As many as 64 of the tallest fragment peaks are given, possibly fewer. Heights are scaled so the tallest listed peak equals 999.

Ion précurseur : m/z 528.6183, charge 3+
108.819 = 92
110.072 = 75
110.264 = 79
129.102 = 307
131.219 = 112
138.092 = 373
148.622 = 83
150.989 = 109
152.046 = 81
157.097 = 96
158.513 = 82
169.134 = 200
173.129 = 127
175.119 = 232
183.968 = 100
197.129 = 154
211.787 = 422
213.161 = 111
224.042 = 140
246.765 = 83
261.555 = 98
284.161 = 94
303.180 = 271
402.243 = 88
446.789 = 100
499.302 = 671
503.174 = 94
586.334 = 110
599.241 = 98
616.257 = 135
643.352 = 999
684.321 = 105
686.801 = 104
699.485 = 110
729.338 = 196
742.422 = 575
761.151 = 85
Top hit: ISGQDDIIVGSPVAGR
How sure: possible, 50%
Other possibilities: LSGQDDIIVGSPVAGR [possible, 50%]
Fragment assignments, taking the likeliest candidate: 175.119 (y1), 303.180 (y3), 402.243 (y4), 499.302 (y5), 586.334 (y6), 643.352 (y7), 742.422 (y8), 616.257 (b6), 729.338 (b7), 599.241 (b6-NH3), 173.129 (a2), 129.102 (internal VG-CO), 157.097 (internal VG), 169.134 (internal PV-CO), 197.129 (internal PV), 213.161 (internal IV), 284.161 (internal SPV)

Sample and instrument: The biological material was derived from Bacillus subtilis subsp. subtilis str. 168. Sample details: strain: 168. Protease: trypsin. Spectrometer: Q Exactive.